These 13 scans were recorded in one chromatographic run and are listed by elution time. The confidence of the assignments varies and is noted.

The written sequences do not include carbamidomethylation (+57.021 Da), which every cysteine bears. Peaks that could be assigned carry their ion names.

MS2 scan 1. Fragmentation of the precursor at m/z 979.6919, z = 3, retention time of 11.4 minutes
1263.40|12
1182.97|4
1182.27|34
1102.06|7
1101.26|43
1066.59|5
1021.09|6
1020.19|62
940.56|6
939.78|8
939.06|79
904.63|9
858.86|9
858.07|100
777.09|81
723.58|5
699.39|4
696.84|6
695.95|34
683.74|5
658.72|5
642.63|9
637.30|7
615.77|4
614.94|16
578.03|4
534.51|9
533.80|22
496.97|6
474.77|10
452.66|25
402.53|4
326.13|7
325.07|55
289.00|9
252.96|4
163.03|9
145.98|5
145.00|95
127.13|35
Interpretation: no reliable match

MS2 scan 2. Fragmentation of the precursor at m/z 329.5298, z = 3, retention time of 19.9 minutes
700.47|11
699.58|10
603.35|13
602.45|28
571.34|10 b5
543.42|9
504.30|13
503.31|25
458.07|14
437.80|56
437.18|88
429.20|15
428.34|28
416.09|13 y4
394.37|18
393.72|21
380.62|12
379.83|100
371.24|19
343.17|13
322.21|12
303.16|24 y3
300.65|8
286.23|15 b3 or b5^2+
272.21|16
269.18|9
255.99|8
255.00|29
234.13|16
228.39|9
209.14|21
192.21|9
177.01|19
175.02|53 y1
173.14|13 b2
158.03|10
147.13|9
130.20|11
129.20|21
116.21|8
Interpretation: ATIERLAGR [90%]; alternatively IDRVSLQR [5%]

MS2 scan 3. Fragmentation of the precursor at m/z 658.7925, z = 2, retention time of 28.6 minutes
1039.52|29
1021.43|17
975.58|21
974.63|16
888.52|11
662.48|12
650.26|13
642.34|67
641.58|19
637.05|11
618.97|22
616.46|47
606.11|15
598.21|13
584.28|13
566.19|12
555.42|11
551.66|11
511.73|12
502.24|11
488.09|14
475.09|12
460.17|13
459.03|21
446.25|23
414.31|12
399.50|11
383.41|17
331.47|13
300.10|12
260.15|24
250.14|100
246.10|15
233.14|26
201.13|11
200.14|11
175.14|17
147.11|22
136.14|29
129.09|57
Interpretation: none found

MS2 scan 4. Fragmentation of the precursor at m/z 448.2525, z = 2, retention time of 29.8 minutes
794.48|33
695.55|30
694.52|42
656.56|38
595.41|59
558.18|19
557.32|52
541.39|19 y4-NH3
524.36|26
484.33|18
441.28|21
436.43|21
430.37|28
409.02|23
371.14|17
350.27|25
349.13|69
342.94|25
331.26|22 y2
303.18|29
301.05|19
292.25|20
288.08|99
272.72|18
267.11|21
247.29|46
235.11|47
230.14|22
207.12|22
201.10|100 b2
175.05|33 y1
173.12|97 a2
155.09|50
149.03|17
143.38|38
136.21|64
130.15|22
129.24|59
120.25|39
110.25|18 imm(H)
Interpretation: EAHRARR [60%]; alternatively AEVFVTTK as its M+1 isotope [20%]

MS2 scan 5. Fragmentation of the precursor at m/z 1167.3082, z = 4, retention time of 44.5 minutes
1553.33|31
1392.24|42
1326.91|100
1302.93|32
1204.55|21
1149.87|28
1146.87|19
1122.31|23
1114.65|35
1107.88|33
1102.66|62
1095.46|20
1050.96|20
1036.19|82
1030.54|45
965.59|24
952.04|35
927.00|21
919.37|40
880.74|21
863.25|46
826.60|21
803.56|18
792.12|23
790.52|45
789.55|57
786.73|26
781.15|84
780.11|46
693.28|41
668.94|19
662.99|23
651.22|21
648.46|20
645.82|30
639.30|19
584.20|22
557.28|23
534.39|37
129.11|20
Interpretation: unassigned

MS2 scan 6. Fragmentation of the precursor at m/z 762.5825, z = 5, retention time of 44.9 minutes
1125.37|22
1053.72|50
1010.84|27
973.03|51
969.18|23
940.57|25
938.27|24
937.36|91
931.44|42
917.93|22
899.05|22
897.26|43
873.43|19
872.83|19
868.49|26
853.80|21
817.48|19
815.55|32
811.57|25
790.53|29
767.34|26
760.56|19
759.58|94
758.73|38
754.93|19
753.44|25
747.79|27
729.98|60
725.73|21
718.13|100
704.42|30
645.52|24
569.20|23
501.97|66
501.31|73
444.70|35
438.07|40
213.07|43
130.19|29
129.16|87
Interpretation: no reliable match

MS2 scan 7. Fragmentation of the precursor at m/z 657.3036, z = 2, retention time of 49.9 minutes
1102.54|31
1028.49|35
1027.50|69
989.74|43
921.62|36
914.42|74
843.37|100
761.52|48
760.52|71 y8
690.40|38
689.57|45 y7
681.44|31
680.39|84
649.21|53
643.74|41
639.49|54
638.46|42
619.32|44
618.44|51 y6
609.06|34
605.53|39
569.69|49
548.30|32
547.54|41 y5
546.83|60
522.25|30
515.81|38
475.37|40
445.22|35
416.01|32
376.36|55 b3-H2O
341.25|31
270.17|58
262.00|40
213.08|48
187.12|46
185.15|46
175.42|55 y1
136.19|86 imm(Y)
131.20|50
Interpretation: ETYCAAAGALMR [90%]

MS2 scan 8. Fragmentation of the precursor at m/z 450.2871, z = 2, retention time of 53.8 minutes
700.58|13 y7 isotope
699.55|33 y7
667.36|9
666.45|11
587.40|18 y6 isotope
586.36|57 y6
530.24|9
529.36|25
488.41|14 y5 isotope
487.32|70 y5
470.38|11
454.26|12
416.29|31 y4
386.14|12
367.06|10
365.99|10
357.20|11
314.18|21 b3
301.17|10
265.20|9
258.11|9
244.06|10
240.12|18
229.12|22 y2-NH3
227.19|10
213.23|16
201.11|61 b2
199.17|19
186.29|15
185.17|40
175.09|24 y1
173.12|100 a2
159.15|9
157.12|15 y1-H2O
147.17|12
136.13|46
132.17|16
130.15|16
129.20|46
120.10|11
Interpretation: SLLVAGLAR [90%]

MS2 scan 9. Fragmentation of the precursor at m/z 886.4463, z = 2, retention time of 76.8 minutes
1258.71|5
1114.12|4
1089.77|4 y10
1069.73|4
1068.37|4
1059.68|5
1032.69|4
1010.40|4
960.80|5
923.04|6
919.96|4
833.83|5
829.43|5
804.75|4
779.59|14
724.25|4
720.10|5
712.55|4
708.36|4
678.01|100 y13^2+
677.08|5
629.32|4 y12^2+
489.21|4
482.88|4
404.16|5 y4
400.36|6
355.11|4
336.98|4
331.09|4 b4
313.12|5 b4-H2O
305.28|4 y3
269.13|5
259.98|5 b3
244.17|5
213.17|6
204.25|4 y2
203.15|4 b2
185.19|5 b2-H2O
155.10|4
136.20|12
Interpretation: SDGASPPAAWESLVVTGK [99%]

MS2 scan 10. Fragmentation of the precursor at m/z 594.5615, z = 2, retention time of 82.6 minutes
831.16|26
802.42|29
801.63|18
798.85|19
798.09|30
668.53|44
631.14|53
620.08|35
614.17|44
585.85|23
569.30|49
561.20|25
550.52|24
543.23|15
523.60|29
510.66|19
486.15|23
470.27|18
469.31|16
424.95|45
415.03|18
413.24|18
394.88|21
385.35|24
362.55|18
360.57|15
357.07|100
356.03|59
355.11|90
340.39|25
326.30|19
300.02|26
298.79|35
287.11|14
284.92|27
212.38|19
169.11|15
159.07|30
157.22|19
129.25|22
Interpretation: unassigned

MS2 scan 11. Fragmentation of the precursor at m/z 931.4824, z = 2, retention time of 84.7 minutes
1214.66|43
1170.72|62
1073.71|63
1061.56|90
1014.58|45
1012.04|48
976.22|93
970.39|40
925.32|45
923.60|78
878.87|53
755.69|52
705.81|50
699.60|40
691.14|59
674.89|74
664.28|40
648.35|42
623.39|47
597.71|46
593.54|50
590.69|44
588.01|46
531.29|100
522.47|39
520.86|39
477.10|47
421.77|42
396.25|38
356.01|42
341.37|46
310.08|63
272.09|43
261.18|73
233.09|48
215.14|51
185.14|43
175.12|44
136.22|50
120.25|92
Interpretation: unassigned

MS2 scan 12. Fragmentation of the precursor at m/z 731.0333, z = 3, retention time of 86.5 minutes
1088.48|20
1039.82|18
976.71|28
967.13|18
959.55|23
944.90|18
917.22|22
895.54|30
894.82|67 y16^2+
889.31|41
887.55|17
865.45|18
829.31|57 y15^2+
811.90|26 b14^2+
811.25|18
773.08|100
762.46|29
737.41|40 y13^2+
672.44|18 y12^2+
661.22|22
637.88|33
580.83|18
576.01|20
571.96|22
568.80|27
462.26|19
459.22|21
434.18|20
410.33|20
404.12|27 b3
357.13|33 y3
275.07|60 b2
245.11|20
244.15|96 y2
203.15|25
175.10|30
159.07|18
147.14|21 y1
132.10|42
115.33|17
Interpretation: NCEMIAEIFAGRDDIVIPK [90%]

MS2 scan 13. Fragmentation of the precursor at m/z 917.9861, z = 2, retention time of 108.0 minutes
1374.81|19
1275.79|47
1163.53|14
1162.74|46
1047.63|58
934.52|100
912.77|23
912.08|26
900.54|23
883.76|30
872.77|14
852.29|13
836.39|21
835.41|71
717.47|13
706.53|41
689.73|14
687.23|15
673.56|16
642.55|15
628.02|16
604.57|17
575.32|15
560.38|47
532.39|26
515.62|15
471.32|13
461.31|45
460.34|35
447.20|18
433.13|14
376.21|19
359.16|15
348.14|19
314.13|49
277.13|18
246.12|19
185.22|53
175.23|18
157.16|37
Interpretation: no peptide assigned

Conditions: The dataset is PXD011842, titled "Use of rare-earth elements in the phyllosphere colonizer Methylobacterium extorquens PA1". Material from Methylorubrum extorquens PA1 was analysed. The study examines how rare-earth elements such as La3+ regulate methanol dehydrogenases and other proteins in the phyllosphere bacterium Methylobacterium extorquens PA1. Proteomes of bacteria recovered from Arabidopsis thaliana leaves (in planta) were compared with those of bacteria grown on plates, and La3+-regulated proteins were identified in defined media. Recorded for this sample: strain: PA1; material: bacterial cells. Cleavage enzyme: trypsin. Setup: Orbitrap Fusion, HCD. Low-resolution MS/MS; allow 0.5 m/z on fragment masses.